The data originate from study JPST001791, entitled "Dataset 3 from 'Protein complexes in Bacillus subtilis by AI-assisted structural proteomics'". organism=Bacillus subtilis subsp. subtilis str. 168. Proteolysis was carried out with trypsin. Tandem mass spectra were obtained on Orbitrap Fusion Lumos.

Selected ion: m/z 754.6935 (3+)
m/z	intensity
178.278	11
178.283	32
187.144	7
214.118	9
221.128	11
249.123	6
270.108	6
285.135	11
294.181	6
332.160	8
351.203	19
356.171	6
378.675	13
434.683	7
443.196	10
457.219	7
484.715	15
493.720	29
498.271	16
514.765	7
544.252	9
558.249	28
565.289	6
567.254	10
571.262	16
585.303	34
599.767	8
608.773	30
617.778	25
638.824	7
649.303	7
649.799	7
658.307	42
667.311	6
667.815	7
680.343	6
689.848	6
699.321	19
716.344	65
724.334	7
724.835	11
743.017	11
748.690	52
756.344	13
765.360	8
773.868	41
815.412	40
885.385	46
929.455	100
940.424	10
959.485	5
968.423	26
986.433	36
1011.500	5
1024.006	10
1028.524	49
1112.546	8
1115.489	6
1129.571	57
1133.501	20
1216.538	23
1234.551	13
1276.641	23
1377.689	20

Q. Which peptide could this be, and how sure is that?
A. HFATNQGETFTVNVMSFGFK
Confidence: high, 99%
Other possibilities: none in contention

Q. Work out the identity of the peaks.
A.
y(2) +FK 294.181
y(3) +G 351.203
y(4) +F 498.271
y(5) +S 585.303
y(6) +M 716.344
y(7) +V 815.412
y(8) +N 929.455
y(9) +V 1028.524
y(9)^2+ 514.765
y(10) +T 1129.571
y(10)^2+ 565.289
y(11) +F 1276.641
y(11)^2+ 638.824
y(12) +T 1377.689
b(2) +HF 285.135
b(3) +A 356.171
b(4) +T 457.219
b(5) +N 571.262
b(6) +Q 699.321
b(7) +G 756.344
b(7)^2+ 378.675
b(8) +E 885.385
b(8)^2+ 443.196
b(9) +T 986.433
b(9)^2+ 493.720
b(10) +F 1133.501
b(10)^2+ 567.254
b(11) +T 1234.551
b(11)^2+ 617.778
b(12)^2+ +V 667.311
b(13)^2+ +N 724.334
b(14)^2+ +V 773.868
y(9)-NH3 1011.500
y(10)-NH3 1112.546
y(12)-H2O^2+ 680.343
b(8)-NH3^2+ 434.683
b(9)-H2O 968.423
b(9)-H2O^2+ 484.715
b(10)-H2O 1115.489
b(10)-H2O^2+ 558.249
b(11)-H2O 1216.538
b(11)-H2O^2+ 608.773
b(12)-H2O^2+ 658.307
b(14)-NH3^2+ 765.360
p-H2O^3+ 748.690
int. VN 214.118
int. TF-CO 221.128
int. TF 249.123
b(12)^2+ 13C 667.815
b(13)^2+ 13C 724.835

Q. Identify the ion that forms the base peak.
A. The signal at m/z 929.455 corresponds to y(8), namely the last 8 residues (NVMSFGFK), charge 1+.

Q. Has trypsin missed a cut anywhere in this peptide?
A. Zero.

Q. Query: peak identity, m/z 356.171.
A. Ion b(3) is the peak at m/z 356.171: the first 3 residues (HFA), charge 1+.